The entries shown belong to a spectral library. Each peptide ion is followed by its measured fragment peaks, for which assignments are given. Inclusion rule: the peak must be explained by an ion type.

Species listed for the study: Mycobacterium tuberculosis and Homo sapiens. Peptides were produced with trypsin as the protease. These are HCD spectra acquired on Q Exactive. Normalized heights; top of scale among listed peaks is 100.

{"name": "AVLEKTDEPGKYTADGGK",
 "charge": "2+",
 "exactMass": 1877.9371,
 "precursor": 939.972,
 "ions": [[129.10, 100, "y1-H2O+"], [143.12, 27, "a2+"], [147.11, 31, "y1+"], [171.11, 42, "b2+"], [261.15, 47, "y3+"], [284.20, 32, "b3+"], [376.18, 16, "y4+"], [548.27, 19, "y6+"], [757.40, 16, "b7+"], [993.50, 62, "y10+"], [1237.56, 17, "y12+"], [1338.61, 30, "y13+"]]}
Assignment confidence: 0.99